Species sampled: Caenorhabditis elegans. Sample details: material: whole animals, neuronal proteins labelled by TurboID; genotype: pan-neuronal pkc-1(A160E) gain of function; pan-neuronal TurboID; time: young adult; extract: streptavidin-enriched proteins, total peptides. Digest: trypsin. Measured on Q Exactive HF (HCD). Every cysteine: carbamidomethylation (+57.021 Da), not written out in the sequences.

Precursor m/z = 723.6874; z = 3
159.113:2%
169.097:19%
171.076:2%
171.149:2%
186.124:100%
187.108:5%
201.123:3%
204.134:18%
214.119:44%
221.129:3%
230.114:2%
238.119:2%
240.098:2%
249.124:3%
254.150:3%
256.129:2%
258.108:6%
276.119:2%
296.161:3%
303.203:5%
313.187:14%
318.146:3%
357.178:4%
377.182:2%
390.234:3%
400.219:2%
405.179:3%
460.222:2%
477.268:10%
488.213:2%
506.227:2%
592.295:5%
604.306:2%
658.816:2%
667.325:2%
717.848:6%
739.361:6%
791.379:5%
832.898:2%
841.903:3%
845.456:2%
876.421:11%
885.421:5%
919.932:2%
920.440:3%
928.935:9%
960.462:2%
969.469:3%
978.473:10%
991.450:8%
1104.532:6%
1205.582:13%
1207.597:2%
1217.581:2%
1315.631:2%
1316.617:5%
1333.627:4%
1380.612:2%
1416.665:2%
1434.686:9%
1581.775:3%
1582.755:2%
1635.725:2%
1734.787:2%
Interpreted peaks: y2 +GK = 204.134, y3 +V = 303.203, y4 +S = 390.234, y5 +S = 477.268, y6 +D = 592.295, y7 +F = 739.361, y8 +H = 876.421, y9 +D = 991.450, y10 +L = 1104.532, y11 +T = 1205.582, y12 +Q = 1333.627, y12++ = 667.325, y13 +T = 1434.686, y13++ = 717.848, y14++ +F = 791.379, y15++ +T = 841.903, y16++ +S = 885.421, y17++ +S = 928.935, y18++ +V = 978.473, b2 +NV = 214.119, b3 +V = 313.187, b4 +S = 400.219, y2-NH3 = 187.108, y12-H2O = 1315.631, y12-NH3 = 1316.617, y12-NH3++ = 658.816, y13-H2O = 1416.665, y15-H2O++ = 832.898, y17-H2O++ = 919.932, y18-H2O++ = 969.469, b3-NH3 = 296.161, a2 = 186.124, internal TF-CO = 221.129, internal TQ = 230.114, internal TF = 249.124, internal SST-H2O = 258.108, internal SST = 276.119, internal FTQ = 377.182, y17-H2O++ isotope = 920.440
Candidates:
1. NVVSSTFTQTLDHFDSSVGK (confidence 0.99)
Elemental formula: C94H145N25O34
Monoisotopic mass: 2168.0386 Da
Error: +0.8 ppm
Cleavages seen: 17 of 19
From protein: Putative serine protease K12H4.7 (K12H4.7, P34528)
Organism: Caenorhabditis elegans
Observed mass: 2168.040 Da
Peptide ends: one end was not made by the enzyme
Residues the ladder does not order: N1-V2, G19-K20